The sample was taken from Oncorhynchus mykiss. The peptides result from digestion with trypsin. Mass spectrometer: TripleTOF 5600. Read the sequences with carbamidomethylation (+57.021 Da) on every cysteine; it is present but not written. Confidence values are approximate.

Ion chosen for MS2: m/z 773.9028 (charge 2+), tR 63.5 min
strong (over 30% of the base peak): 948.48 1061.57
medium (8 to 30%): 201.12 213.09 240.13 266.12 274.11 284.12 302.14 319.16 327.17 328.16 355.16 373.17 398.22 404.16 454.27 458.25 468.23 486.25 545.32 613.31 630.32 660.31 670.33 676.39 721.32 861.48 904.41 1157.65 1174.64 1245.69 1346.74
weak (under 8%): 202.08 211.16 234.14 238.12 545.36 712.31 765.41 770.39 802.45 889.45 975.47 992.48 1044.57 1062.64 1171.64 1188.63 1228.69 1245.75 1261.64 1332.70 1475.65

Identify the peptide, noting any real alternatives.
AETAIISNAMLLGDK - probable

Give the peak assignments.
319.16 (y3), 545.32 (y5), 948.48 (y9), 1061.57 (y10), 1174.64 (y11), 1245.69 (y12), 1346.74 (y13), 302.14 (b3), 373.17 (b4), 486.25 (b5), 1157.65 (y11-NH3), 284.12 (b3-H2O), 355.16 (b4-H2O), 201.12 (int(IS)), 404.16 (int(SNAM))

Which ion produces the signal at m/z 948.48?
Peak m/z 948.48 -> y9: the last 9 residues (SNAMLLGDK), charge 1+.

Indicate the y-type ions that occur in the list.
y3, y5, y9, y10, y11, y12 and y13.